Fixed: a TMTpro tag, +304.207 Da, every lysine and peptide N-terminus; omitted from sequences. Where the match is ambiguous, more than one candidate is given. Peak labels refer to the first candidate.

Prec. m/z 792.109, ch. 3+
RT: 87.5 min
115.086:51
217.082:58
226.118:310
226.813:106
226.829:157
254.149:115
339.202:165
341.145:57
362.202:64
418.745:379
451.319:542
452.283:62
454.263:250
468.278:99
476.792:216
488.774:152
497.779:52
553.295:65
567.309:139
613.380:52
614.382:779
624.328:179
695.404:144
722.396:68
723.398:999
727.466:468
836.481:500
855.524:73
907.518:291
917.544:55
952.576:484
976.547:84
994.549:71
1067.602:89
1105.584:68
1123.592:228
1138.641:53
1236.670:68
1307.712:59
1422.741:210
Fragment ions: 723.398 = b4 | 614.382 = y2 | 451.319 = y1 | 836.481 = b5 | 952.576 = y5 | 727.466 = y3 | 226.118 = internal-PQ | 907.518 = b6 | 1123.592 = b8 | 476.792 = y5 2+ | 1422.741 = b11 | 624.328 = b3 | 339.202 = internal-PQL | 695.404 = a4 | 567.309 = b2 | 468.278 = y5-NH3 2+ | 1067.602 = y6 | 976.547 = b7-H2O | 855.524 = y4 | 994.549 = b7 | 1236.670 = b9 | 1105.584 = b8-H2O | 452.283 = b1 | 1307.712 = b10 | 217.082 = internal-SE | 341.145 = internal-DPQ | 1138.641 = y7
Leading candidate: FDGVLASELADPQLYK
Match confidence: 99%
Not ruled out: nothing close
Formula: C97[13C]14H174N20[15N]4O32
Calculated mass: 2373.3077 Da
Cleavages seen: 15 of 15
Measured neutral mass: 2373.305 Da
Order taken from the database: none

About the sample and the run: Protease for the digest: trypsin. Recorded on Orbitrap Fusion Lumos.